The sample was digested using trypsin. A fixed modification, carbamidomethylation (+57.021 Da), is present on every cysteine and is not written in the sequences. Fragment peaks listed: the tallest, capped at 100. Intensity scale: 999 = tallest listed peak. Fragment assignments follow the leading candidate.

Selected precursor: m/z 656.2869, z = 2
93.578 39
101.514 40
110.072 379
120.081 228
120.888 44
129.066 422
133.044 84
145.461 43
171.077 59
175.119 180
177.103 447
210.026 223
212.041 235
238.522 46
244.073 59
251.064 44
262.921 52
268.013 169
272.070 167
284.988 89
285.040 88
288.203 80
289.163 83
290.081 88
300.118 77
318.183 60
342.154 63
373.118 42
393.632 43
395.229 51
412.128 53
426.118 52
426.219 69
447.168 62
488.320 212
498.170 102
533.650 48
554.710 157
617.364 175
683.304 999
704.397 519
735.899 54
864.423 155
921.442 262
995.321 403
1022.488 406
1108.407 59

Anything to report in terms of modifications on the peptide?
Modifications to report: none.

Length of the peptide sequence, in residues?
It contains 11 residues.

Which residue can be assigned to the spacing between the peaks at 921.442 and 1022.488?
Spacing 101.046 -> threonine (T), residue mass 101.048.

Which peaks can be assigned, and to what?
immonium C(cam)	133.044
y1	175.119
b2-18	272.070
y2	288.203
b2	290.081
b3-18	373.118
y4	488.320
y5	617.364
y6	704.397
y7	864.423
y8	921.442
y9	1022.488

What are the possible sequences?
1. ECTGCSESLLR (99%)

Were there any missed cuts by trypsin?
None were missed.